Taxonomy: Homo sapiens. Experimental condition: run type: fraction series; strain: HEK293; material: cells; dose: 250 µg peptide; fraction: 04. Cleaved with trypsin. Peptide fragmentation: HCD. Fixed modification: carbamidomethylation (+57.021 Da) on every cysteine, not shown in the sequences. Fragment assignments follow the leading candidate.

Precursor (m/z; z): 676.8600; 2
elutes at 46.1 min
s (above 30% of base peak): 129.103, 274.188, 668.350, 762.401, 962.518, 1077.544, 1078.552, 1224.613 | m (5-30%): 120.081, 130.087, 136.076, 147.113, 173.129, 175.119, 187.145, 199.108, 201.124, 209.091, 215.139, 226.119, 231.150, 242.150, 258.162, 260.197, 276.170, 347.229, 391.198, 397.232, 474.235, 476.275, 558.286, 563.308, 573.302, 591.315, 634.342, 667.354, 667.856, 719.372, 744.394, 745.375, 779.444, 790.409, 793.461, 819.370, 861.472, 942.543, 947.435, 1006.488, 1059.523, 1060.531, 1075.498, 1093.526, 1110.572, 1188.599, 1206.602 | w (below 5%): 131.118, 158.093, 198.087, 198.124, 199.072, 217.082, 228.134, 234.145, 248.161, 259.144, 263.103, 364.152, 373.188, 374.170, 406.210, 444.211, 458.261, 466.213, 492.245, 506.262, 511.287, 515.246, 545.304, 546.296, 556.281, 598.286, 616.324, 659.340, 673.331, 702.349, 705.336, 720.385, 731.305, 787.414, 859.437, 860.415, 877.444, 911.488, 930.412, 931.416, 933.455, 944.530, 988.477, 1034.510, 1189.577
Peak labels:
120.081  F immonium
129.103  y1-H2O
130.087  y1-NH3
147.113  y1
173.129  int(TV-CO)
199.072  int(DT-H2O)
201.124  int(TV)
217.082  int(DT)
228.134  int(VQ)
258.162  b2-H2O
259.144  b2-NH3
260.197  y2
263.103  int(FD)
276.170  b2
347.229  y3
364.152  int(FDT)
373.188  b3-H2O
374.170  b3-NH3
391.198  b3
444.211  int(DTVQ)
458.261  y4-H2O
474.235  b4-H2O
476.275  y4
492.245  b4
563.308  y5
573.302  b5-H2O
591.315  b5
634.342  y6
667.856  parent-H2O++
668.350  parent-NH3++
702.349  b6-NH3
719.372  b6
744.394  y7-H2O
745.375  y7-NH3
762.401  y7
790.409  b7
859.437  b8-H2O
860.415  b8-NH3
861.472  y8
877.444  b8
962.518  y9
988.477  b9-H2O
1006.488  b9
1075.498  b10-H2O
1077.544  y10
1078.552  y10 iso1
1093.526  b10
1188.599  b11-H2O
1189.577  b11-NH3
1206.602  b11
1224.613  y11
Suggested sequence: KFDTVQASESLK [strong, 90%]
Modifications: none | Chemical formula: C59H97N15O21 | Calculated mass: 1351.6983 Da | Precursor error: +5.2 ppm | Bonds covered: 11 of 11 | Protein match: tRNA (carboxymethyluridine(34)-5-O)-methyltransferase ALKBH8 (ALKBH8, Q96BT7) | Position in protein: 298-309